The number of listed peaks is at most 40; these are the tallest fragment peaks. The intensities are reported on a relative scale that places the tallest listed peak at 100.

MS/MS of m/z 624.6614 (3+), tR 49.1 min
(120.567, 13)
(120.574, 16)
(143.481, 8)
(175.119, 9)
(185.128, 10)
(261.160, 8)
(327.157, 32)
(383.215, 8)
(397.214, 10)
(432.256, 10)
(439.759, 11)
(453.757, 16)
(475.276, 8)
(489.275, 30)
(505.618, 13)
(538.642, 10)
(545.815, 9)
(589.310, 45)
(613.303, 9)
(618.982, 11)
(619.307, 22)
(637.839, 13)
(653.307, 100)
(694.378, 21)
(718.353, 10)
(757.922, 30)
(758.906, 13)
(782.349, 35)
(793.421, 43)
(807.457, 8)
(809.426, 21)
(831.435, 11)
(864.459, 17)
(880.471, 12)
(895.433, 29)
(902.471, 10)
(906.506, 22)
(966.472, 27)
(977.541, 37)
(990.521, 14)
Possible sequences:
1. DPGNKPALIALEPM[Oxidation]YAR | 90%
PTMs: oxidation on M14
Molecular formula: C83H134N22O25S
Matched intensity: 64%
Backbone bonds with an ion: 6 of 16
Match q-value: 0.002
Source protein: Mitotic chromosome and X-chromosome-associated protein mix-1 (mix-1, Q09591)
Neutral mass: 1870.962 Da
Order not fixed by the main ion series: D1-L8, P13-A16
Marked peaks: 175.119 (y1), 185.128 (internal-AL), 327.157 (y5^2), 397.214 (b8^2), 453.757 (b9^2), 489.275 (b10^2), 545.815 (b11^2), 589.310 (y5-64), 618.982 (precursor-17^3), 653.307 (y5), 718.353 (y6-64), 782.349 (y6), 793.421 (b8), 831.435 (y7-64), 895.433 (y7), 902.471 (y8-64), 906.506 (b9), 966.472 (y8), 977.541 (b10)

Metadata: This one is from Caenorhabditis elegans. Sample conditions: treatment: BS3 cross-linking; dose: 0.5 mM BS3; extract: in-gel trypsin digest of cross-linked bands. Cleavage enzyme: trypsin. Which instrument? Orbitrap Ascend.